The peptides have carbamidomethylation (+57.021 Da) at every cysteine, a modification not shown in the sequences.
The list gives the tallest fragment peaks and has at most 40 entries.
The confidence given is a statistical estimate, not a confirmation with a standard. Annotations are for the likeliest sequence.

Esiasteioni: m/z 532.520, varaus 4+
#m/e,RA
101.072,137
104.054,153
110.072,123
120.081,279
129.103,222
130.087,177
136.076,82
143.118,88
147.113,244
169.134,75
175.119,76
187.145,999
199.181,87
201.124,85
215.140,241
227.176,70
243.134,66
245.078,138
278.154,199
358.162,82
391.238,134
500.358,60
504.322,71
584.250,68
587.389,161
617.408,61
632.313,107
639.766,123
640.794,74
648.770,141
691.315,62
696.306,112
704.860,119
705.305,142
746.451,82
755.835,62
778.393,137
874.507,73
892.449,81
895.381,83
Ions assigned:
y1+ +K: 147.113
y2+ +M: 278.154
y3+ +L: 391.238
y4+ +I: 504.322
y5+ +L: 617.408
y6+ +E: 746.451
y7+ +Q: 874.507
y11++: 704.860
y12++ +F: 778.393
y14++ +DI: 892.449
b2+ +TL: 215.140
b11++: 691.315
b12++ +E: 755.835
y1-H2O+: 129.103
y1-NH3+: 130.087
a2+: 187.145
internal LI-CO: 199.181
internal LI: 227.176
internal LE: 243.134
internal ED: 245.078
internal LED: 358.162
immonium Q: 101.072
immonium M: 104.054
immonium H: 110.072
immonium F: 120.081
ID: TLEDIFHEHMQELILMK
Probability correct: 0.99
Formula: C95H151N23O28S2
Explained intensity: 74%
Protein: F-box only protein 31 (FBXO31, Q5XUX0)
Position in protein: 257-273
Measured neutral mass: 2126.051 Da

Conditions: Sample organism: Homo sapiens. The sample: material: bladder tissue; method: LC-MS/MS, Q Exactive HF. Protease used: trypsin. Tandem mass spectra were obtained by HCD.